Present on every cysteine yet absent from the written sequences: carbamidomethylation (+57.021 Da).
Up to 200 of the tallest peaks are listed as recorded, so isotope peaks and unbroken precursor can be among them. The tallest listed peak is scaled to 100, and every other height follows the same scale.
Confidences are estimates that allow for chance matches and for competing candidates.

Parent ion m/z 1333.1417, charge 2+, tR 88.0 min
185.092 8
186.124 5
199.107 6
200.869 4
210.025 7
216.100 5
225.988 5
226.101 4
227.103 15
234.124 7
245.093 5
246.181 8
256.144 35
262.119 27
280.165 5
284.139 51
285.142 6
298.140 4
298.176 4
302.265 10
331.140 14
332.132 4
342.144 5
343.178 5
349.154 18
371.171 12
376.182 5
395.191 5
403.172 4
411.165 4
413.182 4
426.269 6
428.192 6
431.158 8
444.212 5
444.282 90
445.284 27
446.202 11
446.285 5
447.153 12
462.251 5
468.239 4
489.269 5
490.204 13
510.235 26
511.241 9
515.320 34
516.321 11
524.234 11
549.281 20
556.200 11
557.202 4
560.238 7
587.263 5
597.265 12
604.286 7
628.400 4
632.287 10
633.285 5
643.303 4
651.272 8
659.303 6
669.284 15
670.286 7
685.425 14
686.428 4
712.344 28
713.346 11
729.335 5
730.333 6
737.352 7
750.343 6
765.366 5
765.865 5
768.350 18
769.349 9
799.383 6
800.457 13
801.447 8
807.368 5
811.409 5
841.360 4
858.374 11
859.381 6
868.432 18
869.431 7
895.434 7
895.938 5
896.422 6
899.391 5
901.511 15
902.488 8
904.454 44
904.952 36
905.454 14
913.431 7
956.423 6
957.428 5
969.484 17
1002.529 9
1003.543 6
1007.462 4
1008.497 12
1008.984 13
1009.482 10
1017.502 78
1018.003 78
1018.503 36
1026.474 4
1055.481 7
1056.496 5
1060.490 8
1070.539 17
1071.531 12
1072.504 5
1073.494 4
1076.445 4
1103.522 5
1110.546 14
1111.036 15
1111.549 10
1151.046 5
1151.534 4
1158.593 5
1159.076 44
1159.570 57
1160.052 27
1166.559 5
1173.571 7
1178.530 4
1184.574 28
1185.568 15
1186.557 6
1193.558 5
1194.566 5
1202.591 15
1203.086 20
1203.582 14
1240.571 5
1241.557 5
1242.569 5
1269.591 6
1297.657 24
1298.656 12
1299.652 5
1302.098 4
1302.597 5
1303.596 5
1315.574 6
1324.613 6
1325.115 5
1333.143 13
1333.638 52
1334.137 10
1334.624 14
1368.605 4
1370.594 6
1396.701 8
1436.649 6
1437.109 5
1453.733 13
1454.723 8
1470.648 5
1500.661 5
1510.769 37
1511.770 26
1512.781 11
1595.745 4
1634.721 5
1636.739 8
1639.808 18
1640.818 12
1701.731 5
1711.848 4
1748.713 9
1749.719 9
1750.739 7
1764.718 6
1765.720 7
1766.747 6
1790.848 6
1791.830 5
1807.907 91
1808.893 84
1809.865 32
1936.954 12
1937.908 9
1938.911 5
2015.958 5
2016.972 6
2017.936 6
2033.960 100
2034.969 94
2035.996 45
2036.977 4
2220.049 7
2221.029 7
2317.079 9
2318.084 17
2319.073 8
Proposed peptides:
1) NFSPWPEPAEGGVLNTTGVYSLCR(me), probability 85%
PTMs: methylation on R24
Elemental formula: C119H177N31O37S
Calculated monoisotopic mass: 2664.2642 Da
Precursor mass error: +1.7 ppm
Explained intensity: 59%
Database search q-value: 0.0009
Protein: S-isoprenylcysteine O-methyltransferase (Esi_0053_0082, D8LPT1)
Residues: 138-161
Species: Ectocarpus siliculosus
Assignments: 185.092 is SP internal | 199.107 is PE-CO internal | 216.100 is NT internal | 227.103 is PE internal | 234.124 is a2 | 245.093 is b2-NH3 | 256.144 is PW-CO internal | 262.119 is b2 | 284.139 is PW internal | 285.142 is PW internal isotope | 298.140 is EPA internal | 331.140 is b3-H2O | 332.132 is y2-NH3 | 349.154 is b3 | 371.171 is SPW internal | 395.191 is PEPA internal | 413.182 is WPE internal | 428.192 is b4-H2O | 446.202 is b4 | 462.251 is y3 | 510.235 is PWPE internal | 511.241 is PWPE internal isotope | 524.234 is PEPAE internal | 549.281 is y4 | 604.286 is a5 | 632.287 is b5 | 633.285 is b5 isotope | 712.344 is y5 | 713.346 is y5 isotope | 729.335 is b6 | 811.409 is y6 | 841.360 is b7-NH3 | 858.374 is b7 | 859.381 is b7 isotope | 868.432 is y7 | 869.431 is y7 isotope | 895.434 is y17-H2O^2+ | 895.938 is y17-H2O^2+ isotope | 904.454 is y17^2+ | 904.952 is y17^2+ isotope | 905.454 is y17^2+ 2nd isotope | 969.484 is y8 | 1008.497 is y19-H2O^2+ | 1008.984 is y19-NH3^2+ | 1009.482 is y19-NH3^2+ isotope | 1017.502 is y19^2+ | 1018.003 is y19^2+ isotope | 1018.503 is y19^2+ 2nd isotope | 1026.474 is b9 | 1070.539 is y9 | 1110.546 is y20^2+ | 1159.076 is y21^2+ | 1159.570 is y21^2+ isotope | 1166.559 is y10-H2O | 1184.574 is y10 | 1185.568 is y10 isotope | 1193.558 is y22-H2O^2+ | 1202.591 is y22^2+ | 1203.086 is y22^2+ isotope | 1203.582 is y22^2+ 2nd isotope | 1297.657 is y11 | 1298.656 is y11 isotope | 1299.652 is y11 2nd isotope | 1324.613 is precursor-NH3^2+ | 1325.115 is precursor-NH3^2+ isotope | 1333.143 is precursor^2+ | 1368.605 is b13 | 1396.701 is y12 | 1453.733 is y13 | 1510.769 is y14 | 1511.770 is y14 isotope | 1512.781 is y14 2nd isotope | 1595.745 is b15 | 1639.808 is y15 | 1640.818 is y15 isotope | 1790.848 is y17-NH3 | 1807.907 is y17 | 1936.954 is y18 | 2015.958 is y19-H2O | 2016.972 is y19-H2O isotope | 2033.960 is y19 | 2034.969 is y19 isotope | 2220.049 is y20 | 2317.079 is b22 | 2318.084 is b22 isotope | 2319.073 is b22 2nd isotope

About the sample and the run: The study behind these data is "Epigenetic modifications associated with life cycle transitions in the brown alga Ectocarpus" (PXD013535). Material from Ectocarpus siliculosus was analysed. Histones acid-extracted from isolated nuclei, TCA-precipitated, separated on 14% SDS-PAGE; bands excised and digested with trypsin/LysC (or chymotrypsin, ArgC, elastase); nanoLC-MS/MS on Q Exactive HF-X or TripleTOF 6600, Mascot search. Conditions of this sample: strain: Ec32; material: histones from isolated nuclei; extract: acid-extracted histones, SDS-PAGE gel band, protease digest. Proteins were cut into peptides with trypsin. Instrument used: Q Exactive HF-X. Fragmentation used: HCD.